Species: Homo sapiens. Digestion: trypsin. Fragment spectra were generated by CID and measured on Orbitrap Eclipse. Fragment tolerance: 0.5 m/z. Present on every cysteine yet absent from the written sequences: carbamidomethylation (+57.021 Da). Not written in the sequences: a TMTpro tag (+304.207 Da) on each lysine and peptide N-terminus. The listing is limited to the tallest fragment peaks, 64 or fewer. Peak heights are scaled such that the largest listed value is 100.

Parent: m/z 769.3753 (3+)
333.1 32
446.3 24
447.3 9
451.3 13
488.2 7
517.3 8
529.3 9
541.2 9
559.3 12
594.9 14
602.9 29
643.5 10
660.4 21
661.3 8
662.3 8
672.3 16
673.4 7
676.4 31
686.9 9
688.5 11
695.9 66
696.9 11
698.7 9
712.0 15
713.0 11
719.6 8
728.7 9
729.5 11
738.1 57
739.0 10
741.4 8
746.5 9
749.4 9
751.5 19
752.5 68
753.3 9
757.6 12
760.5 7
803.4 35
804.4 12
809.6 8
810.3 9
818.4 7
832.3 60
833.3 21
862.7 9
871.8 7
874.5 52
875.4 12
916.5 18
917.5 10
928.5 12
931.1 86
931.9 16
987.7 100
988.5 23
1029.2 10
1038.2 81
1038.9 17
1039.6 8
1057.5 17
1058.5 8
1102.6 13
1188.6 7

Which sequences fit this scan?
M(ox)GYCPQFDAIDELLTGR (99%)

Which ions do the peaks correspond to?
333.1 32 y3+
446.3 24 y4+
447.3 9 y4+ isotope
451.3 13 ?
488.2 7 ?
517.3 8 ?
529.3 9 ?
541.2 9 ?
559.3 12 y5+
594.9 14 ?
602.9 29 ?
643.5 10 ?
660.4 21 b8++
661.3 8 ?
662.3 8 ?
672.3 16 b3+
673.4 7 b3+ isotope
676.4 31 ?
686.9 9 b9-H2O++
688.5 11 y6+
695.9 66 b9++
696.9 11 ?
698.7 9 ?
712.0 15 ?
713.0 11 ?
719.6 8 ?
728.7 9 ?
729.5 11 ?
738.1 57 y13++
739.0 10 ?
741.4 8 ?
746.5 9 ?
749.4 9 ?
751.5 19 ?
752.5 68 b10++
753.3 9 ?
757.6 12 ?
760.5 7 ?
803.4 35 y7+
804.4 12 y7+ isotope
809.6 8 ?
810.3 9 b11++
818.4 7 ?
832.3 60 b4+
833.3 21 b4+ isotope
862.7 9 ?
871.8 7 ?
874.5 52 b12++
875.4 12 ?
916.5 18 y8+
917.5 10 y8+ isotope
928.5 12 ?
931.1 86 b13++
931.9 16 ?
987.7 100 b14++
988.5 23 ?
1029.2 10 b15-H2O++
1038.2 81 b15++
1038.9 17 ?
1039.6 8 b6-H2O+
1057.5 17 b6+ or b16-H2O++
1058.5 8 ?
1102.6 13 y10+
1188.6 7 ?

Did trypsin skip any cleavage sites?
There are none.